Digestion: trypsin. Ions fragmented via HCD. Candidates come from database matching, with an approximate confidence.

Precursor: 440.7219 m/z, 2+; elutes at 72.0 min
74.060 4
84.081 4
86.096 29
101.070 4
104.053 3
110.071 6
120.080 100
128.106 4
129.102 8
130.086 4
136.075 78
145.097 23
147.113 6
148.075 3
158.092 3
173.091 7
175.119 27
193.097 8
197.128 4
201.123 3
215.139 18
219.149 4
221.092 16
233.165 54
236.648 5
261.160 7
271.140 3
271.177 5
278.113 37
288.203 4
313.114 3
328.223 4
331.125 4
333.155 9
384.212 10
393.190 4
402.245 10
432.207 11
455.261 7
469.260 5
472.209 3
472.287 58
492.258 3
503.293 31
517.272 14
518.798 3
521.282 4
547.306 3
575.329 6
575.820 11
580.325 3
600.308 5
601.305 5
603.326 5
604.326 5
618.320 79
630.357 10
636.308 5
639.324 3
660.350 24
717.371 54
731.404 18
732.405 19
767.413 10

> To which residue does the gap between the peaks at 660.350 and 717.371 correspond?
Gap: 57.021 | Match: glycine (G) | Residue mass: 57.021

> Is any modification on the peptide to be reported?
No modifications to list.

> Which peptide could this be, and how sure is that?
{"YGGMPSLR": "99%"}

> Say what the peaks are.
86.096 Imm-L/I, 104.053 Imm-M, 136.075 Imm-Y, 158.092 y1-NH3, 175.119 y1, 193.097 a2, 221.092 b2, 236.648 y4++, 271.177 y2-NH3, 278.113 b3, 288.203 y2, 432.207 precursor-NH3++, 455.261 y4-NH3, 472.287 y4, 603.326 y5, 660.350 y6, 717.371 y7

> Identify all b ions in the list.
b2 and b3.

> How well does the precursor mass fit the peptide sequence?
Error in ppm: +2.2 (calculated m/z 440.7209).

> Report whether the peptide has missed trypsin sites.
None were missed.

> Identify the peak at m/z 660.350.
You are looking at y6 at m/z 660.350, which corresponds to the last 6 residues (GMPSLR), charge 1+.